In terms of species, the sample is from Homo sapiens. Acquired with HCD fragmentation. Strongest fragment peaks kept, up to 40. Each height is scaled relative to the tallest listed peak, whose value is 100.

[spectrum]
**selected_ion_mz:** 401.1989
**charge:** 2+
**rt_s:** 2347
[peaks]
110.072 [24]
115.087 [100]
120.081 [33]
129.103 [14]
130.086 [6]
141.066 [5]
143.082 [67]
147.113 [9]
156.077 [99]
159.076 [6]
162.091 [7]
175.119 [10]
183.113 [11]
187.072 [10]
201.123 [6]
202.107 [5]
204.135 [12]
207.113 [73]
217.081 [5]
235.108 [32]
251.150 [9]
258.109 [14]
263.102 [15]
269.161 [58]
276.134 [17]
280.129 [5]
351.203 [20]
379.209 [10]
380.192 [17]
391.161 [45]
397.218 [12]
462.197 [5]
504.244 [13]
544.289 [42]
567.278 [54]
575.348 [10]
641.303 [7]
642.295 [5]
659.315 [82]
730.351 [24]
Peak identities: 156.077 y1, 269.161 y2, 397.218 y3, 544.289 y4, 659.315 y5, 730.351 y6, 143.082 b2, 258.109 b3, 251.150 y2-H2O, 379.209 y3-H2O, 380.192 y3-NH3, 641.303 y5-H2O, 115.087 a2, 159.076 int. AD-CO, 187.072 int. AD, 235.108 int. DF-CO, 263.102 int. DF, 276.134 int. FQ, 391.161 int. DFQ, 462.197 int. ADFQ, 504.244 int. DFQL, 110.072 imm H, 120.081 imm F
Peptide candidates:
* AADFQLH (0.99)
Formula: C36H52N10O11; Theoretical neutral mass: 800.3817 Da; Matched intensity: 74%; Cleavages seen: 6 of 6; Protein match: Non-selective voltage-gated ion channel VDAC3 (VDAC3, Q9Y277); Protein positions: 175-181; Protein's organism: Homo sapiens